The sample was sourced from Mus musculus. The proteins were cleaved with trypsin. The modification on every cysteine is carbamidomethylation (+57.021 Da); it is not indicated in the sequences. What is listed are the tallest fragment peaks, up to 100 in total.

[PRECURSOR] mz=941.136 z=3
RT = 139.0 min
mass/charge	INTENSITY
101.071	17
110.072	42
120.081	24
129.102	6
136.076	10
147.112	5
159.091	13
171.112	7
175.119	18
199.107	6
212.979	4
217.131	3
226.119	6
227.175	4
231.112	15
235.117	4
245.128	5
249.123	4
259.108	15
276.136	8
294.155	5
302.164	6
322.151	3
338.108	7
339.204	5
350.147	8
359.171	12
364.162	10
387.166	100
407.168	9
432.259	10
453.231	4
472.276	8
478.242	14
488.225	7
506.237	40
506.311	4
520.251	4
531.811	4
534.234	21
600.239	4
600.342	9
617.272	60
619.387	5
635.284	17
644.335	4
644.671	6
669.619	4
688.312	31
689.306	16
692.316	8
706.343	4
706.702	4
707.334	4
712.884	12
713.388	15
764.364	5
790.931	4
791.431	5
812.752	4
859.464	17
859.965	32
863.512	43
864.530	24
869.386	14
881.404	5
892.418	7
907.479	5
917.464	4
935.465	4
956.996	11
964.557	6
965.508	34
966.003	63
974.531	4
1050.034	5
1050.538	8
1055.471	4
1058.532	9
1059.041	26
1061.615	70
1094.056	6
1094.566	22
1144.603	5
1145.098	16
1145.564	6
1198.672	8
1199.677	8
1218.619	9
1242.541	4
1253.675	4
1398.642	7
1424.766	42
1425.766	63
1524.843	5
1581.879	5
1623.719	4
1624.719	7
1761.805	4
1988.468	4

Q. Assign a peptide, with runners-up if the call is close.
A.
#1 (-17.03)-QFQFTAWPDHGVPEHPTPFLAFLR, confident

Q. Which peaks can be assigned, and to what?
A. y1 = 175.119 | y4 = 506.311 | y5 = 619.387 | y7 = 863.512 | y7^2 = 432.259 | y8 = 964.557 | y9 = 1061.615 | y10 = 1198.672 | y12 = 1424.766 | y12^2 = 712.884 | y14^2 = 790.931 | y15^2 = 859.464 | y17^2 = 965.508 | y18^2 = 1058.532 | y19^2 = 1094.056 | b2 = 259.108 | b3 = 387.166 | b4 = 534.234 | b5 = 635.284 | b14 = 1623.719 | y17-NH3^2 = 956.996 | y18-NH3^2 = 1050.034 | b5-H2O = 617.272 | b6-H2O = 688.312 | a2 = 231.112 | a3 = 359.171 | a4 = 506.237 | precursor-NH3^3 = 935.465 | internal PT-CO = 171.112 | internal PT = 199.107 | internal PF-CO = 217.131 | internal HP = 235.117 | internal PF = 245.128 | internal FT = 249.123 | internal FQ = 276.136 | internal HGV = 294.155 | internal PDH = 350.147 | internal PEH = 364.162 | internal PDHG = 407.168 | imm. Q = 101.071 | imm. H = 110.072 | imm. F = 120.081 | imm. W = 159.091 | y12^2 iso1 = 713.388 | y14^2 iso1 = 791.431 | y15^2 iso1 = 859.965 | y17^2 iso1 = 966.003 | y18-NH3^2 iso1 = 1050.538 | y10 iso1 = 1199.677 | y12 iso1 = 1425.766 | b14 iso1 = 1624.719

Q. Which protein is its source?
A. Receptor-type tyrosine-protein phosphatase delta (Ptprd, Q64487), residues 1513 to 1536.

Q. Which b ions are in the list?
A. b2, b3, b4, b5 and b14.